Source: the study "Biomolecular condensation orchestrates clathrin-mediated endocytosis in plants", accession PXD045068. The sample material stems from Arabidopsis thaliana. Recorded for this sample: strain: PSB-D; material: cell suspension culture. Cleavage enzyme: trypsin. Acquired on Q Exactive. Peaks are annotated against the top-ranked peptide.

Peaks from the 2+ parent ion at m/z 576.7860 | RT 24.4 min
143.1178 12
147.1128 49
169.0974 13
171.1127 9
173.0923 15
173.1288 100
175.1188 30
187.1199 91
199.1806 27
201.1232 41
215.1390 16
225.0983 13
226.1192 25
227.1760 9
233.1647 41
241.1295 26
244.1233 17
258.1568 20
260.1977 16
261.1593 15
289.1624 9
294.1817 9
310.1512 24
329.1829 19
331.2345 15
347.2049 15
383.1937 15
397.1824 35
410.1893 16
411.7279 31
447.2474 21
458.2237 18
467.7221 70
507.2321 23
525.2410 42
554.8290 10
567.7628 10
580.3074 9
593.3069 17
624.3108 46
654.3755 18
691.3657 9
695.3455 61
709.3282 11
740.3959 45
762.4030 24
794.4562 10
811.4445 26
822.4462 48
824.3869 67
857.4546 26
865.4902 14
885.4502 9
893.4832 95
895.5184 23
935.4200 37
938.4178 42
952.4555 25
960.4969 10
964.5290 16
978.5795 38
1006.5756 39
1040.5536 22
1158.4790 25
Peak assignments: y2 173.0923 | a2 173.1288 | b2 201.1232 | y3 310.1512 | b3 329.1829 | y4 397.1824 | b4 458.2237 | y9-H2O²⁺ 467.7221 | y5-H2O 507.2321 | y5 525.2410 | y6 624.3108 | y7 695.3455 | y8 824.3869 | y9-NH3 935.4200 | y9 952.4555
ID: SLQEAVQSHGP - secure, 99%
Mods: none | Elemental formula: C48H77N15O18 | Monoisotopic mass: 1151.5571 Da | Precursor error: +0.3 ppm | Intensity explained: 35% | Bond coverage: 8 of 10 | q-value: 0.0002 | Order not shown by the fragments: S1-L2, G10-P11